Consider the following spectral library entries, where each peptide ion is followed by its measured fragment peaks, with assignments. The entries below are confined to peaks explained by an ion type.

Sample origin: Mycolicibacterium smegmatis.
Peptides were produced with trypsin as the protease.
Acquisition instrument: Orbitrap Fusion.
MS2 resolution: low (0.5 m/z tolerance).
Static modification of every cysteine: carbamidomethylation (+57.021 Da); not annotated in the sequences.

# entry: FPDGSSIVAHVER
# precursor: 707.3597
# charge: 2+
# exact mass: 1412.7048
m/z int label
175.17 0.30 y(1)
217.17 0.22 a(2)
245.14 0.18 b(2)
360.10 0.20 b(3)
403.22 0.20 y(3)
527.78 0.14 y(10)++
540.29 0.34 y(4)
611.31 0.73 y(5)
612.18 0.16 y(5) isotope
624.91 0.14 y(12)-H2O++
634.01 1.00 y(12)++
676.35 0.15 a(7)
698.62 0.15 p-H2O++
710.37 0.96 y(6)
711.40 0.18 y(6) isotope
823.53 0.29 y(7)
824.45 0.13 y(7) isotope
910.56 0.53 y(8)
997.54 0.18 y(9)
998.60 0.13 y(9) isotope
1054.58 0.56 y(10)
1055.72 0.14 y(10) isotope
1169.63 0.80 y(11)
1170.59 0.37 y(11) isotope
1266.72 0.11 y(12)
Assignment confidence: firm, 99%